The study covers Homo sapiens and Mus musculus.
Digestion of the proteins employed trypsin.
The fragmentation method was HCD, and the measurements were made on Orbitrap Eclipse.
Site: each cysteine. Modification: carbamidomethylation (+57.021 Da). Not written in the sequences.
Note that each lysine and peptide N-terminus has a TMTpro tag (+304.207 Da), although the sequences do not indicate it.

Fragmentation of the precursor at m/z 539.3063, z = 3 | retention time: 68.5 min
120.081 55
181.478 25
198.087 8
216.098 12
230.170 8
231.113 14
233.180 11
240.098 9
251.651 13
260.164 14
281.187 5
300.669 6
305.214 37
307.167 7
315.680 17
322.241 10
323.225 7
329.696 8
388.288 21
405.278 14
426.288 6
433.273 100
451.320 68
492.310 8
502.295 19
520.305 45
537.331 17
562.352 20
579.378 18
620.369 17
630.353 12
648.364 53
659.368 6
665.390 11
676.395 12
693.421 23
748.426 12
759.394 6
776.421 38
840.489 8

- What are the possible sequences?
    QSQQFNQK 99%

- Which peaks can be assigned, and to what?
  {"433.273": "b1", "451.320": "y1", "120.081": "immonium F", "648.364": "b3", "520.305": "b2", "776.421": "b4", "305.214": "intact tag", "693.421": "y3", "562.352": "y2-NH3", "502.295": "b2-H2O", "579.378": "y2", "620.369": "a3", "405.278": "a1", "676.395": "y3-NH3", "630.353": "b3-H2O", "216.098": "SQ internal", "748.426": "a4", "492.310": "a2", "840.489": "y4", "198.087": "SQ-H2O internal", "759.394": "b4-NH3"}

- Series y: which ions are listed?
  y1, y2, y3 and y4.